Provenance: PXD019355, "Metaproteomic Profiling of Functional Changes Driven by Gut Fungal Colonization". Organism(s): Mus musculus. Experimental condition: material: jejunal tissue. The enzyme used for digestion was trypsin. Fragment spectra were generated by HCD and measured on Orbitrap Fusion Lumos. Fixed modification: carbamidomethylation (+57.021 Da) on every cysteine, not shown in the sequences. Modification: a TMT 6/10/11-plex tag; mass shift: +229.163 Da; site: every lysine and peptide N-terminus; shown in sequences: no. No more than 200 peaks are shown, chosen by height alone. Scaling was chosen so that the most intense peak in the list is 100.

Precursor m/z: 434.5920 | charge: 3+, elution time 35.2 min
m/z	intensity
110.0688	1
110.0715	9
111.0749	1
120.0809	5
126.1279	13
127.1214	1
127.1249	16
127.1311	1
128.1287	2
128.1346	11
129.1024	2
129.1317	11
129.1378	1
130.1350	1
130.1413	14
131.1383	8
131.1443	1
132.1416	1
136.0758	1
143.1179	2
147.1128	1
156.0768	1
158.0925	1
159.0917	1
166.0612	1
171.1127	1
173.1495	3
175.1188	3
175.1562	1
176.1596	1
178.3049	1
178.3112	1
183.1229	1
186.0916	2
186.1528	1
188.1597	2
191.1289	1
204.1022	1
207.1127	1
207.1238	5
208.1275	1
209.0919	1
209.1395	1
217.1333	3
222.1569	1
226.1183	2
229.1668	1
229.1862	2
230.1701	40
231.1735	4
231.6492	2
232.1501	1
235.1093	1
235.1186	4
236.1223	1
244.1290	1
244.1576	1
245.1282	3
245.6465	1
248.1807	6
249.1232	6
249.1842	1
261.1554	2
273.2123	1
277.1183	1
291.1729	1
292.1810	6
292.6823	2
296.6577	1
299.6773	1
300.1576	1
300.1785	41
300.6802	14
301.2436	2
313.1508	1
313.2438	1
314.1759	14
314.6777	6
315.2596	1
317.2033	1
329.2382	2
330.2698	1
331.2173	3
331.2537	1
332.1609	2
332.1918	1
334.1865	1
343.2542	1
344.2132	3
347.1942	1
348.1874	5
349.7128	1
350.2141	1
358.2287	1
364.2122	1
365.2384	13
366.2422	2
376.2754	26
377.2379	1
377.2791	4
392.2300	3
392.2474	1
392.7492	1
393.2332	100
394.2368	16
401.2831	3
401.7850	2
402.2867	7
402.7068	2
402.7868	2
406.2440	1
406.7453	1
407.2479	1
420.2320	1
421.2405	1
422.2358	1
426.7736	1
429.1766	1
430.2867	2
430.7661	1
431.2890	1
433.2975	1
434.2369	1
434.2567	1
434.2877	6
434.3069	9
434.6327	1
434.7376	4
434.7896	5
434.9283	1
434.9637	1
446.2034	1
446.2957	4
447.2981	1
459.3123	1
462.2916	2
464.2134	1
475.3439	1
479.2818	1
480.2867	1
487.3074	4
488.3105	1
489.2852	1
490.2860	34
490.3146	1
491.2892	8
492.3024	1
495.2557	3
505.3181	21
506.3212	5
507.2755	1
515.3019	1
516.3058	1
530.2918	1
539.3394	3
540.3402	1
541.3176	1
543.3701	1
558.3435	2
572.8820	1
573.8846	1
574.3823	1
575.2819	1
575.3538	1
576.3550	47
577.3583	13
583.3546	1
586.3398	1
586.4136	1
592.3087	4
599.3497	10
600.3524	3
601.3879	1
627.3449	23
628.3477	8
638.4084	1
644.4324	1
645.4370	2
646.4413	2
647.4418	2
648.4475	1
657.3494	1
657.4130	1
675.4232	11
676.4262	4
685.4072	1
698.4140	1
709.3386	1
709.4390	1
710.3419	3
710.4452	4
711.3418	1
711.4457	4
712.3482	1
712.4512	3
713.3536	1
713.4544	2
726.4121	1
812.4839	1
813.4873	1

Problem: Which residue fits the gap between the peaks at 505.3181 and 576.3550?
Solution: Taking the difference yields 71.0369, in agreement with alanine (A), residue mass 71.0371.

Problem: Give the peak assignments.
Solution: 376.28: y_1 +K, 505.32: y_2 +E, 576.36: y_3 +A, 675.42: y_4 +V, 812.48: y_5 +H, 406.75: y_5++, 393.23: b_1 +Y, 490.29: b_2 +P, 627.34: b_3 +H, 314.18: b_3++, 726.41: b_4 +V, 487.31: y_2-H2O, 244.16: y_2-H2O++, 558.34: y_3-H2O, 657.41: y_4-H2O, 365.24: a_1, 462.29: a_2, 599.35: a_3, 698.41: a_4, 143.12: int(VA-CO), 171.11: int(VA), 207.12: int(PH-CO), 235.12: int(PH), 300.16: int(VAE), 334.19: int(PHV), 110.07: imm. H, 136.08: imm. Y, 230.17: whole tag, 126.13: reporter ion, 127.12: reporter ion, 127.12: reporter ion, 127.13: reporter ion, 128.13: reporter ion, 128.13: reporter ion, 129.13: reporter ion, 129.14: reporter ion, 130.14: reporter ion, 130.14: reporter ion, 131.14: reporter ion, 131.14: reporter ion, 111.07: imm. H isotope, 132.14: reporter ion isotope, 208.13: int(PH-CO) isotope, 231.17: whole tag isotope, 236.12: int(PH) isotope, 314.68: b_3++ isotope, 366.24: a_1 isotope, 377.28: y_1 isotope, 394.24: b_1 isotope, 407.25: y_5++ isotope, 488.31: y_2-H2O isotope, 491.29: b_2 isotope, 506.32: y_2 isotope, 577.36: y_3 isotope, 600.35: a_3 isotope, 628.35: b_3 isotope, 676.43: y_4 isotope, 813.49: y_5 isotope

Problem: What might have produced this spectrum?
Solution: {"YPHVAEK": 0.99}

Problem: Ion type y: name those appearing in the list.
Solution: y1, y2, y3, y4 and y5.